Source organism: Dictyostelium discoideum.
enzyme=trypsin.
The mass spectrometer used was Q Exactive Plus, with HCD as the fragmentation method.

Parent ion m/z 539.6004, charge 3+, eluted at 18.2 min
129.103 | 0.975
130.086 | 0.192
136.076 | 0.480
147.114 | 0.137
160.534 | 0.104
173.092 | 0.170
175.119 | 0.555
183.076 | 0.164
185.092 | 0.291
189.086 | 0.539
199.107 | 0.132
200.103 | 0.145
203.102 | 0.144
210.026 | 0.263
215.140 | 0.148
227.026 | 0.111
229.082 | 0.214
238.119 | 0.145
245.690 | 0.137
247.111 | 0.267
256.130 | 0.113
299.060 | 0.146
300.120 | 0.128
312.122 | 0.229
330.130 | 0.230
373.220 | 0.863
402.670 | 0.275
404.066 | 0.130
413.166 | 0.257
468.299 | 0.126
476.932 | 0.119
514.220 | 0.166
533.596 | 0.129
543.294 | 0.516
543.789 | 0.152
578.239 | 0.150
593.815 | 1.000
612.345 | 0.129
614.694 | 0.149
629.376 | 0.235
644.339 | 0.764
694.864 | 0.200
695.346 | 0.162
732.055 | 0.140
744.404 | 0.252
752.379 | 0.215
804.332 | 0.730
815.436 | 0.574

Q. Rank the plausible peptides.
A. [+42.0106]-ADTTTAAQADQKPTR
Confidence: confident

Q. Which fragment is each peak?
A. int(TA) (173.092), y1+ (175.119), int(TT-H2O) (185.092), int(PT) (199.107), int(AQ) (200.103), int(TT) (203.102), b2+ (229.082), b3-H2O+ (312.122), b3+ (330.130), y3+ (373.220), b4-H2O+ (413.166), b5-H2O+ (514.220), prec-H2O+++ (533.596), y10++ (543.294), y11++ (593.815), y5-NH3+ (612.345), y5+ (629.376), y12++ (644.339), y13++ (694.864), y6+ (744.404), y14++ (752.379), y7+ (815.436)

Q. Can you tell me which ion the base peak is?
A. Assignment for m/z 593.815: y11++, i.e. the last 11 residues (TAAQADQKPTR), charge 2+.

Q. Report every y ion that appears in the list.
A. y1, y3, y5, y6, y7, y10, y11, y12, y13 and y14.

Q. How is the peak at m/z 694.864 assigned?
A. It is y13++ at m/z 694.864: the last 13 residues (TTTAAQADQKPTR), charge 2+.